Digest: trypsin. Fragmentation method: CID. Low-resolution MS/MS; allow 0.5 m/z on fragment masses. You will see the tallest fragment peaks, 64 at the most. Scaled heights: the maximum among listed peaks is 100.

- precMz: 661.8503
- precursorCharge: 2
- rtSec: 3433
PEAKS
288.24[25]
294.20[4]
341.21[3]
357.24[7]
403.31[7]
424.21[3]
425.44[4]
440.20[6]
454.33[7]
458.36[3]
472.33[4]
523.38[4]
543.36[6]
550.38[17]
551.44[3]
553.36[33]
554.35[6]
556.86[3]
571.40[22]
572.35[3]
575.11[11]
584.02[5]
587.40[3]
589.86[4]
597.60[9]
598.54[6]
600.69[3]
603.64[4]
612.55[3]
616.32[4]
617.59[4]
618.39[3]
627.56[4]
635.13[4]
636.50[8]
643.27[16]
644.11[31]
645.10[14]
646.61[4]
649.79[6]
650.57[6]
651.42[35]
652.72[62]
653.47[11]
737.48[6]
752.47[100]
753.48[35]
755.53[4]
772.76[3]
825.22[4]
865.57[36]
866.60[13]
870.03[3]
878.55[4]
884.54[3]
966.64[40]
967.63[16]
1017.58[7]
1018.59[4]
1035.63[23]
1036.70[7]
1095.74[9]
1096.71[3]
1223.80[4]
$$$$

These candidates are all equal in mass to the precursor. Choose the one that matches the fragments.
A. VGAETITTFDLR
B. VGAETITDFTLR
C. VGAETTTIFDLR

A. b and y ions matched to peaks: 15 for A, 13 for B and 12 for C.

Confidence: high
Fragment ions: y2+ 288.24, b4+ 357.24, y3+ 403.31, b5-H2O+ 440.20, b5+ 458.36, a6+ 543.36, y4+ 550.38, y4+ M+1 551.44, b6-H2O+ 553.36, b6-H2O+ M+1 554.35, b6+ 571.40, b6+ M+1 572.35, y10-H2O++ 575.11, y10++ 584.02, y5+ 651.42, prec-H2O++ 652.72, y6+ 752.47, y6+ M+1 753.48, b8-H2O+ 755.53, y7+ 865.57, y7+ M+1 866.60, y8+ 966.64, y8+ M+1 967.63, b10-H2O+ 1017.58, b10-H2O+ M+1 1018.59, b10+ 1035.63, b10+ M+1 1036.70, y9+ 1095.74, y9+ M+1 1096.71, y11+ 1223.80